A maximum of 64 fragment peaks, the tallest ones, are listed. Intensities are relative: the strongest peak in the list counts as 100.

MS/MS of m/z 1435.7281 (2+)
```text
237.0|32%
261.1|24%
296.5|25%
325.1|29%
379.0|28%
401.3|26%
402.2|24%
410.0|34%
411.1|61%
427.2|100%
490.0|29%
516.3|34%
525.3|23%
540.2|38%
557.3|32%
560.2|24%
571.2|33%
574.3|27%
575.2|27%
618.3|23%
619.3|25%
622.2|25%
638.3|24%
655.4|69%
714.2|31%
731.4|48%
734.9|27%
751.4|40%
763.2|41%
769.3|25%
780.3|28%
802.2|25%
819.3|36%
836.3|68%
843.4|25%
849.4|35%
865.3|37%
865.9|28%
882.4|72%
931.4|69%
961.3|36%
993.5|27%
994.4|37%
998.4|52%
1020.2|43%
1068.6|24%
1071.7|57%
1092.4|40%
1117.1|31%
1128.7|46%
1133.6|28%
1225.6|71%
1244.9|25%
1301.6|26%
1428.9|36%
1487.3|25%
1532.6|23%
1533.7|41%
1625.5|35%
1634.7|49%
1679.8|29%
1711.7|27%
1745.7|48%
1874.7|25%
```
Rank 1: EVPSLENLNIQTPEDM[+15.9949]SLLQSDLLR, 0.90
PTMs: oxidation on M16
Monoisotopic mass: 2869.4379 Da
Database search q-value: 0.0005
From protein: Vesicle-fusing ATPase (Tery_2337, Q112L7)
Protein positions: 327-351
Protein's organism: Trichodesmium erythraeum
Order taken from the database: E1-E6, I10-T12, P13-D15, M16-L19, Q20-S21, L23-R25
Annotated peaks:
401.3	y3
516.3	y4
638.3	b6-NH3
655.4	b6
731.4	y6
751.4	b7-H2O
769.3	b7
882.4	b8
1532.6	y13
1679.8	b15
1874.7	y16

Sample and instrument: The material is from Trichodesmium erythraeum IMS101. Experimental condition: strain: IMS101. Proteolytic enzyme: trypsin. The instrument in this experiment was Orbitrap Fusion. The fragment scans are low resolution (about ±0.5 m/z).